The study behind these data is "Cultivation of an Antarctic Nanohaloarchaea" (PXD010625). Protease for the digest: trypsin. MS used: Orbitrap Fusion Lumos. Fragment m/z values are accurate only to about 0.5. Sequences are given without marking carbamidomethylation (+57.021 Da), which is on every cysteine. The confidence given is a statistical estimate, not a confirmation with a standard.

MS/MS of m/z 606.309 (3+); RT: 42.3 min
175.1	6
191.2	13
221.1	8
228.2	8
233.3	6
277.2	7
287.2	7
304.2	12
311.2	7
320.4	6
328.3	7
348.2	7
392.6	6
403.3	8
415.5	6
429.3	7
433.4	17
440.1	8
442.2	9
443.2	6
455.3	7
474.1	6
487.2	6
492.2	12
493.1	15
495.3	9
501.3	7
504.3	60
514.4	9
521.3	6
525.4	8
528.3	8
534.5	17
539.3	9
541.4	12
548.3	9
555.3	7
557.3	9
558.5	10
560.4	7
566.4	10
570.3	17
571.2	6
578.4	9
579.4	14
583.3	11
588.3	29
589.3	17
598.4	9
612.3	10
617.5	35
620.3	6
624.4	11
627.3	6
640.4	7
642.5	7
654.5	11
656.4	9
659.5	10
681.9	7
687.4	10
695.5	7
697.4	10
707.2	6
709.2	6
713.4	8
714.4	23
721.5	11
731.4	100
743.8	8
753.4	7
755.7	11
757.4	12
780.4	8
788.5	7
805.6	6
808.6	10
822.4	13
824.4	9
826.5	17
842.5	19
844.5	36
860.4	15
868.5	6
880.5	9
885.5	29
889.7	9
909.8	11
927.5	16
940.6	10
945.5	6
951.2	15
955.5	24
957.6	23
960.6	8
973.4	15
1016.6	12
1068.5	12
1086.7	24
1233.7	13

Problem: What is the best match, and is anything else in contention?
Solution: AFTTYFELINLAEER
Match confidence: near certain, 99%
Alternatives: nothing close

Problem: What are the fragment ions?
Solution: y6 or b6 = 731.4; y4 = 504.3; y7 = 844.5; y5 or y10++ = 617.5; b8-H2O = 955.5; y9 or b9 = 1086.7; y6-NH3 = 714.4; y8 = 957.6; y3 = 433.4; b7 = 860.4; b8 = 973.4; y10 = 1233.7; a2 = 191.2; y2 = 304.2; b13++ = 757.4; y8-NH3 = 940.6; b4-H2O = 403.3; b6-H2O or y6-H2O = 713.4; y2-NH3 = 287.2; y1 = 175.1

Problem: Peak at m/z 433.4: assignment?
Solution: Ion: y3. m/z: 433.4. Corresponds to the last 3 residues (EER), charge 1+.

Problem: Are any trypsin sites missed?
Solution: No missed cleavages.

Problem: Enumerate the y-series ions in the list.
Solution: y1, y2, y3, y4, y7, y8 and y10.

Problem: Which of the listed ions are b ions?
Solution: b7, b8 and b13.